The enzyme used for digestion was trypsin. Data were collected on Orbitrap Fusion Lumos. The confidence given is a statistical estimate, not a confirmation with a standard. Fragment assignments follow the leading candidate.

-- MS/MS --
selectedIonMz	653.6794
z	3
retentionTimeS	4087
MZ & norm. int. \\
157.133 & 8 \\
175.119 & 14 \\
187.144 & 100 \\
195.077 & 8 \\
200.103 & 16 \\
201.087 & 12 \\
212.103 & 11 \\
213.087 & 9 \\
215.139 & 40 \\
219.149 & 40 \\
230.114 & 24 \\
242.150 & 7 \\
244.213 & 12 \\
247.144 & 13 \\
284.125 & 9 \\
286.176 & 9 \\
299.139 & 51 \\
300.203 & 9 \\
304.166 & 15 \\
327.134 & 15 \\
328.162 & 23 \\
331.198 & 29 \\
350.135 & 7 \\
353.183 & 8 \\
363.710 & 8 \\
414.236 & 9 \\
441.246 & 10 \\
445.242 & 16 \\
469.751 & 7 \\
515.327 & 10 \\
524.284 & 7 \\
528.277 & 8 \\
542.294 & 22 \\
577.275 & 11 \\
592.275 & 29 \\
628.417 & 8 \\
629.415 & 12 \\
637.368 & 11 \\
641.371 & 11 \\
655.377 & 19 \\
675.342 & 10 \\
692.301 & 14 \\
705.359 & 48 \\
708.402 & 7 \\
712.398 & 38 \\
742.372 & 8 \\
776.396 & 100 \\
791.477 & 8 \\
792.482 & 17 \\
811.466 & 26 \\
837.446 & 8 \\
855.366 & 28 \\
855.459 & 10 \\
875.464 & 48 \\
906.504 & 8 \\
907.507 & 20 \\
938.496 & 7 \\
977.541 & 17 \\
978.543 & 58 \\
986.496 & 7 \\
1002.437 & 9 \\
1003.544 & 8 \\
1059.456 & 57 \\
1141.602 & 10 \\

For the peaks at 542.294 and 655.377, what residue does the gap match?
They sit 113.083 apart, and that matches leucine or isoleucine (L/I) (residue mass 113.084).

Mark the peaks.
  187.144 a2
  200.103 int. AQ
  201.087 int. AE
  212.103 int. NP
  215.139 b2
  230.114 int. TQ
  242.150 int. QI
  286.176 b3
  328.162 int. AQQ
  331.198 y3
  353.183 y6^2
  414.236 b4
  441.246 int. IAQQ
  445.242 y4
  524.284 b5-H2O
  528.277 y5-CH4SO
  542.294 b5
  592.275 y5
  637.368 b6-H2O
  655.377 b6
  705.359 y6
  708.402 b7-H2O
  712.398 y7-CH4SO
  776.396 y7
  811.466 y8-CH4SO
  855.459 b8
  875.464 y8
  938.496 b9-H2O
  986.496 y9-NH3

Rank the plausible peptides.
TIAQQIAETQVALM[Oxidation]NPSK (prob. 99%)
Looks chimeric with: YYADYLILNR, charge 2, m/z 652.34; its peaks: y1 175.119, b2 327.134, y4 515.327, y5 628.417, y6 791.477, y7 906.504, y8 977.541